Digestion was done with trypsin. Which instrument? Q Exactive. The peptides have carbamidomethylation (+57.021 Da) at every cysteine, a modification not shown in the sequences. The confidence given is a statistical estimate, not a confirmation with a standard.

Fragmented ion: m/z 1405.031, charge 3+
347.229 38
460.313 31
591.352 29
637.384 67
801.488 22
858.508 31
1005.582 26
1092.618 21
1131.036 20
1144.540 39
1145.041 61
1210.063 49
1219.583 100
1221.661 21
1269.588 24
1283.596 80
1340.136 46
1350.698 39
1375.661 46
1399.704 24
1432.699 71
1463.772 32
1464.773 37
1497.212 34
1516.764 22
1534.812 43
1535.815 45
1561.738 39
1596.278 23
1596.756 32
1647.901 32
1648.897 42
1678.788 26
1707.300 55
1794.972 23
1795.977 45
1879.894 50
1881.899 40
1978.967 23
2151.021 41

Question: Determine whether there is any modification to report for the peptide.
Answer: Yes, list cyclisation to pyroglutamate on the N-terminus.

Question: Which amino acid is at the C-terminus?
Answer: Lysine, written K.

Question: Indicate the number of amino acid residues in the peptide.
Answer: Length: 37 residues.

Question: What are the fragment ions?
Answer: 347.23 = y3, 460.31 = y4, 591.35 = y5, 801.49 = y7, 858.51 = y8, 1005.58 = y9, 1092.62 = y10, 1221.66 = y11, 1350.70 = y12, 1463.77 = y13, 1534.81 = y14, 1647.90 = y15, 1794.97 = y16, 1219.58 = b10, 1516.76 = b13, 1879.89 = b16, 1978.97 = b17, 2151.02 = b19, 1144.54 = b20^2, 1210.06 = b21^2, 1283.60 = b22^2, 1340.14 = b23^2, 1375.66 = b24^2, 1145.04 = b20^2 M+1, 1464.77 = y13 M+1, 1535.82 = y14 M+1, 1648.90 = y15 M+1, 1795.98 = y16 M+1

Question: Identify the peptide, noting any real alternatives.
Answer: (pyro)-QVQRPGFFFEPTVFTDVGDHMFIAIEESFGPIMIISK (very high)

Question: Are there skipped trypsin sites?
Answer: None were missed.

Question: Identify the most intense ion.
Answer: The ion b10 accounts for m/z 1219.583: the first 10 residues (QVQRPGFFFE), charge 1+.